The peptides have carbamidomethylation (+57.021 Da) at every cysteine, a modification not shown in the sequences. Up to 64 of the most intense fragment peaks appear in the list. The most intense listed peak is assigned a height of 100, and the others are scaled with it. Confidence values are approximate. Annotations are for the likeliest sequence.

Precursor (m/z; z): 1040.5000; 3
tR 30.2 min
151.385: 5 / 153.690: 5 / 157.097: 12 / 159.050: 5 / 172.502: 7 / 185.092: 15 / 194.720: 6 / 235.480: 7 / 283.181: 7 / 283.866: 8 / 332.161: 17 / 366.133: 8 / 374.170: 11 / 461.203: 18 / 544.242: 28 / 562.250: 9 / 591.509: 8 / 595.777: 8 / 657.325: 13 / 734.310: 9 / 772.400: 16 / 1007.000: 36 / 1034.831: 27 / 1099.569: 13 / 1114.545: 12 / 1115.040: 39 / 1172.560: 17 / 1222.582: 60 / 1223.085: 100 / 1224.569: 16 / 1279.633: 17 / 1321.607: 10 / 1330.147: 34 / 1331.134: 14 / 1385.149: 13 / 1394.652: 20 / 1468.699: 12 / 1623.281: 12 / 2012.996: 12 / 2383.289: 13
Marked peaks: 772.400 y6; 1099.569 y9 +VLD; 2012.996 y17; 1007.000 y17^2+; 1115.040 y19^2+ +N[+0.9840]T; 1172.560 y20^2+ +D; 1223.085 y21^2+ +T; 1279.633 y22^2+ +I; 1330.147 y23^2+ +T; 1394.652 y24^2+ +E; 185.092 b2 +SP; 332.161 b3 +F; 461.203 b4 +E; 562.250 b5 +T; 1321.607 y23-NH3^2+; 544.242 b5-H2O; 657.325 b6-H2O; 157.097 a2; 1034.831 p-NH3^3+; 374.170 int PFE
Top candidate: SPFETITDN[+0.9840]TPFTSVNHMVLDSIYFSR 50%; or SPFETITDNTPFTSVNHMVLDSIYFSR with an M+1 precursor 40%
The 1 Da shift has two readings: isotope or deamidation.
Protein's organism: Homo sapiens; Precursor neutral mass: 3118.478 Da

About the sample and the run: Biological source: Homo sapiens. Conditions of this sample: strain: HEK293T; material: virus-like particles; genotype: GAG-NEMO (IKBKG) bait. Proteolysis: trypsin. Method used for fragmentation: HCD.